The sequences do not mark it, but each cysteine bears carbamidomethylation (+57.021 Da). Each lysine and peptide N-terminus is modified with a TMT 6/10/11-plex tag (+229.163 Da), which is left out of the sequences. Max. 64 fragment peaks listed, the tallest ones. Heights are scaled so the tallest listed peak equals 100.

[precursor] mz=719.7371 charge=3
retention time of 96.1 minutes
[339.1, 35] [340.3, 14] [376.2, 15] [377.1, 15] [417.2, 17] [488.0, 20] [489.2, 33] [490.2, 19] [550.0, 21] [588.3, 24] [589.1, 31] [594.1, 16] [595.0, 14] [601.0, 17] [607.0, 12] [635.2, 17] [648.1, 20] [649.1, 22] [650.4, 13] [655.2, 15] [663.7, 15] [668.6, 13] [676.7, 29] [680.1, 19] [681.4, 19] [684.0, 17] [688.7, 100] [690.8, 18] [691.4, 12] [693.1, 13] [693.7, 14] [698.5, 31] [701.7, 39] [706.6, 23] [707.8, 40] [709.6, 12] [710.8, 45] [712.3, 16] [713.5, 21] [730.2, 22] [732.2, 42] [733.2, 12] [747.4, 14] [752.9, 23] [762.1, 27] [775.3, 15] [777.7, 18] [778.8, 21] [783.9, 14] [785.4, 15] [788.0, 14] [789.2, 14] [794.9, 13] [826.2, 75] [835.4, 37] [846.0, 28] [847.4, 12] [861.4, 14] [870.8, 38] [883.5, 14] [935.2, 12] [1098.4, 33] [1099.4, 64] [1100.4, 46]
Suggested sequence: VLLDNVDTSQLELAELR
How sure: 0.90
Mods: only the fixed ones; Monoisotopic mass: 2156.1892 Da; Precursor mass error: +0.1 ppm; Bonds covered: 4 of 16; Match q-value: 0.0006; Observed mass: 2156.189 Da
Matched peaks:
[339.1, 35](unknown) [340.3, 14](unknown) [376.2, 15](unknown) [377.1, 15](unknown) [417.2, 17](y3) [488.0, 20](unknown) [489.2, 33](unknown) [490.2, 19](unknown) [550.0, 21](unknown) [588.3, 24](unknown) [589.1, 31](unknown) [594.1, 16](b9++) [595.0, 14](unknown) [601.0, 17](unknown) [607.0, 12](unknown) [635.2, 17](unknown) [648.1, 20](unknown) [649.1, 22](unknown) [650.4, 13](unknown) [655.2, 15](unknown) [663.7, 15](unknown) [668.6, 13](unknown) [676.7, 29](unknown) [680.1, 19](unknown) [681.4, 19](unknown) [684.0, 17](unknown) [688.7, 100](unknown) [690.8, 18](unknown) [691.4, 12](unknown) [693.1, 13](unknown) [693.7, 14](unknown) [698.5, 31](unknown) [701.7, 39](unknown) [706.6, 23](unknown) [707.8, 40](unknown) [709.6, 12](unknown) [710.8, 45](unknown) [712.3, 16](unknown) [713.5, 21](unknown) [730.2, 22](unknown) [732.2, 42](unknown) [733.2, 12](unknown) [747.4, 14](unknown) [752.9, 23](unknown) [762.1, 27](unknown) [775.3, 15](unknown) [777.7, 18](unknown) [778.8, 21](unknown) [783.9, 14](unknown) [785.4, 15](unknown) [788.0, 14](unknown) [789.2, 14](unknown) [794.9, 13](unknown) [826.2, 75](unknown) [835.4, 37](b13++) [846.0, 28](unknown) [847.4, 12](unknown) [861.4, 14](unknown) [870.8, 38](b14++) [883.5, 14](b6) [935.2, 12](unknown) [1098.4, 33](unknown) [1099.4, 64](unknown) [1100.4, 46](unknown)

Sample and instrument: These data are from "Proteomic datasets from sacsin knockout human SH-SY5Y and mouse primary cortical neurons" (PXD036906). Species: Mus musculus. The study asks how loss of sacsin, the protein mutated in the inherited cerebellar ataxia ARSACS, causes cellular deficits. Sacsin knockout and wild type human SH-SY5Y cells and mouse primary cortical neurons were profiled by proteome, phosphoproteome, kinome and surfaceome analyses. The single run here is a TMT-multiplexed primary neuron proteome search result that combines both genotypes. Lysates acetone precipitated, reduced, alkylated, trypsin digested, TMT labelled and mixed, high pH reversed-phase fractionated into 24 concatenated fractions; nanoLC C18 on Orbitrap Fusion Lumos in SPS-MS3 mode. Digestion was done with trypsin. The method of fragmentation was CID. Fragment masses are of low resolution, good to about 0.5 m/z.